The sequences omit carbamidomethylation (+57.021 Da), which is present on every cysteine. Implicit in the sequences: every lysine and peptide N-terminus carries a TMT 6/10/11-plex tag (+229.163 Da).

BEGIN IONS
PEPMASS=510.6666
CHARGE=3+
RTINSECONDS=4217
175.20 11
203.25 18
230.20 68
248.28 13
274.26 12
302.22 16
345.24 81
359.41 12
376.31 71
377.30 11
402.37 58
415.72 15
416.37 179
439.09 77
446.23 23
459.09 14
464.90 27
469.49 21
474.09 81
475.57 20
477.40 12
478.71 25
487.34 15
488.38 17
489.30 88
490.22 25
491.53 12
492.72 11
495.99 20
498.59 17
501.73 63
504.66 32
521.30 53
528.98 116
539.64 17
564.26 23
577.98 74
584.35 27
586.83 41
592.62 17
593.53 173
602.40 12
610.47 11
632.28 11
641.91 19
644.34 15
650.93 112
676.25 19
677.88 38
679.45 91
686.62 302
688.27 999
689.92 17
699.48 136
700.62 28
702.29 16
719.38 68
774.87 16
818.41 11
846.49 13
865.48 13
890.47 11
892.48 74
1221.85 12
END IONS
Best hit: N(+0.98)EKPILK (98%)
PTMs: deamidation on N1 | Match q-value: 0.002 | Precursor neutral mass: 1528.978 Da
Peaks accounted for: b1 = 345.24, y1 = 376.31, y1 isotope = 377.30, b3++ = 416.37, a2 = 446.23, b4++ = 464.90, b2 = 474.09, y2 = 489.30, y2 isotope = 490.22, parent-H2O+++ = 504.66, b5++ = 521.30, y5++ = 528.98, b6++ = 577.98, y6++ = 593.53, y4 = 699.48, y4 isotope = 700.62

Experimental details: Species: Paratrimastix pyriformis. Sample conditions: material: cells; tmt channels: differential centrifugation subcellular fractions (LOPIT). Cleavage enzyme: trypsin. Run on Orbitrap Fusion, fragmented with CID. The fragment scans are low resolution (about ±0.5 m/z).